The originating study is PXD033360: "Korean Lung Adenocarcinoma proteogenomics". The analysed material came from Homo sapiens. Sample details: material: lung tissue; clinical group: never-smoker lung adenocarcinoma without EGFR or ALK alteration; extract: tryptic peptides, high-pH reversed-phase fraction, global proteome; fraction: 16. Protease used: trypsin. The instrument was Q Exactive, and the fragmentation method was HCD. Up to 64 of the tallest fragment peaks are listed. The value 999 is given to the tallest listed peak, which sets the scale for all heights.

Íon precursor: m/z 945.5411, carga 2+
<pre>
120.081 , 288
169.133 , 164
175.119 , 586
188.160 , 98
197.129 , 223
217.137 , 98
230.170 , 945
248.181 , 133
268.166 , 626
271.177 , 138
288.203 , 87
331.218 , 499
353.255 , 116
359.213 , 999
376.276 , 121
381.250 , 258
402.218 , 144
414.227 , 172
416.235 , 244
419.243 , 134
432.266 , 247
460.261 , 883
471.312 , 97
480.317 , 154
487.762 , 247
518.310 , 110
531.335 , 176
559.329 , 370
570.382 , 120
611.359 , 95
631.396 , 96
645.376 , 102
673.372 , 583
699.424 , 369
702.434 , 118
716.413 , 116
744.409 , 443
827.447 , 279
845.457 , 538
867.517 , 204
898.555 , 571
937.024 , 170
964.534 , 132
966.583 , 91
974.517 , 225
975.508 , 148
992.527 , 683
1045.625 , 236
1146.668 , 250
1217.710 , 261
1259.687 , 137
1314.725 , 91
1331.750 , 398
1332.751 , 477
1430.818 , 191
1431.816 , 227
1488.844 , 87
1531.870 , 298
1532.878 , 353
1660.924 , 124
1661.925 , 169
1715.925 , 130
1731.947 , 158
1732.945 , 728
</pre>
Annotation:
ion	m/z
y1 +R	175.119
y2 +L	288.203
y3 +M	419.243
y4 +V	518.310
y5 +I	631.396
y6 +A	702.434
y8 +PV	898.555
y9 +F	1045.625
y10 +T	1146.668
y11 +A	1217.710
y12 +N	1331.750
y13 +V	1430.818
y14 +T	1531.870
b1 +(+229.16)-E	359.213
b2 +T	460.261
b3 +V	559.329
b4 +N	673.372
b5 +A	744.409
b6 +T	845.457
b7 +F	992.527
b10 +PVA	1259.687
y2-NH3	271.177
y3-NH3	402.218
y12-NH3	1314.725
b6-H2O	827.447
b7-H2O	974.517
b7-NH3	975.508
a1	331.218
a2	432.266
a3	531.335
a4	645.376
a5	716.413
a7	964.534
precursor-NH3^2	937.024
internal-PV-CO	169.133
internal-PV	197.129
internal-PVA	268.166
internal-PVAI	381.250
internal-PVAIV	480.317
internal-PVAIVM	611.359
immonium F	120.081
cleaved tag	230.170
y12 M+1	1332.751
y13 M+1	1431.816
y14 M+1	1532.878
Interpretation: (+229.16)-ETVNATFPVAIVMLR
Chance of being right: 0.99
PTMs: a TMT 6/10/11-plex tag on the N-terminus
Elemental formula: C83[13C]4H145N20[15N]O23S
Calculated monoisotopic mass: 1889.0647 Da
Precursor error: +1.5 ppm
Intensity explained: 80%
Backbone bonds with an ion: 13 of 14